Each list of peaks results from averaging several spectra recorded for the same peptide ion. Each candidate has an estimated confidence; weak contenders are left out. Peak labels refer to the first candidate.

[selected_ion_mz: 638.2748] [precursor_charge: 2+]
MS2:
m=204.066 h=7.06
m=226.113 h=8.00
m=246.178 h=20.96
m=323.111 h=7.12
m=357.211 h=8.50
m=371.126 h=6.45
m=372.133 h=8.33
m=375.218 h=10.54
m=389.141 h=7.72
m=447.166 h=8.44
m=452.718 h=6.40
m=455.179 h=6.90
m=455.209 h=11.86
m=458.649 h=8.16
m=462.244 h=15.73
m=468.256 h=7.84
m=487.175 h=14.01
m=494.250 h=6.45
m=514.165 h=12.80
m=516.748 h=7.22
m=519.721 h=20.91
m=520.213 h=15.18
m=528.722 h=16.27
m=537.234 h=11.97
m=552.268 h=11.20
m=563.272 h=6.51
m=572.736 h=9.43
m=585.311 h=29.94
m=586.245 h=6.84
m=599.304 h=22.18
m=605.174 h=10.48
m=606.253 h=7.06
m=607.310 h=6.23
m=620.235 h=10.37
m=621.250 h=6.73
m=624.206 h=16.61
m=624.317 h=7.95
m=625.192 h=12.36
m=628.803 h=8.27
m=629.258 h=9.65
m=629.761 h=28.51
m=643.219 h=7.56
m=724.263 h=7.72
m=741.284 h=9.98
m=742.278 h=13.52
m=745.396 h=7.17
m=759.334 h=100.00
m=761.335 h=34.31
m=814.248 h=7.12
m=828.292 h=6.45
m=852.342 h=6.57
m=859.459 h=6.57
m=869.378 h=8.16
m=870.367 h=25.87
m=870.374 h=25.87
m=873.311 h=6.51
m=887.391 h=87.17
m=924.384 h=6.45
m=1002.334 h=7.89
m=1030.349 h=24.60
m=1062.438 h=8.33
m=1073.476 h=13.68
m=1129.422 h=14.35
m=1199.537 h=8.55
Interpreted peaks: 246.178 [y2], 357.211 [y3-H2O], 371.126 [b3-H2O], 375.218 [y3], 389.141 [b3], 514.165 [int. C(cam)SHE], 528.722 [y8-NH3++], 537.234 [y8++], 599.304 [y5], 629.258 [precursor-H2O++], 629.761 [precursor-NH3++], 759.334 [y6], 869.378 [y7-H2O], 870.374 [y7-NH3], 887.391 [y7], 1030.349 [b8], 1073.476 [y8], 1129.422 [b9]
Best match: DSWQC(cam)SHEVK (prob. 99%)
PTMs: carbamidomethylation on C5; Chemical formula: C53H78N16O19S; Intensity explained: 47%; Backbone bonds with an ion: 7 of 9; Stretches of unproven order: D1-S2, S6-H7

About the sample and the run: Sample organism: Zea mays. Acquired with CID fragmentation.